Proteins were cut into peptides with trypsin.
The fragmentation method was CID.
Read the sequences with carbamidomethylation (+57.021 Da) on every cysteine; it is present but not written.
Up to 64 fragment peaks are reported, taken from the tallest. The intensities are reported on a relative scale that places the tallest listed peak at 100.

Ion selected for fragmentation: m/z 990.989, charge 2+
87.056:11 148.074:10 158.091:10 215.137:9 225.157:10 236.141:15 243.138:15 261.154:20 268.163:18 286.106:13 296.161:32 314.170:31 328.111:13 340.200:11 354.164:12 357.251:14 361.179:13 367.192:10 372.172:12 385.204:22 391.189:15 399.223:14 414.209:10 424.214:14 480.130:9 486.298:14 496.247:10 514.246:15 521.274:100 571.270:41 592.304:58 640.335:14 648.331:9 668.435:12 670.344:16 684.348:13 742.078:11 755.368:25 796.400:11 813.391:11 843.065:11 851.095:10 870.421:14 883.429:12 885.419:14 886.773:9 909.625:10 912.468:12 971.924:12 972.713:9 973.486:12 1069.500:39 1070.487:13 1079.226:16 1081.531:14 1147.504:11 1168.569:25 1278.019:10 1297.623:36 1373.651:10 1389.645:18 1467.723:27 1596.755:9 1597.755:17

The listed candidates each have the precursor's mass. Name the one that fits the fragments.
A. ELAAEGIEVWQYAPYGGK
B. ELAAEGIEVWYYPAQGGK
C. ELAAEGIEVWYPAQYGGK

Candidate A: ELAAEGIEVWQYAPYGGK.

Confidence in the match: 99%
What each peak is: y5 = 521.274; y6 = 592.304; b6 = 571.270; y9 = 1069.500; y11 = 1297.623; b3-H2O = 296.161; b3 = 314.170; y13 = 1467.723; y10 = 1168.569; y7 = 755.368; b4 = 385.204; y3 = 261.154; b12 = 1389.645; y14 iso1 = 1597.755; b5 = 514.246; b2 = 243.138; internal GIEV = 399.223; y4 = 424.214; b7 = 684.348; y8 = 883.429; b9 = 912.468; b8 = 813.391; b4-H2O = 367.192; internal VWQ = 414.209; b5-H2O = 496.247; a2 = 215.137; y14 = 1596.755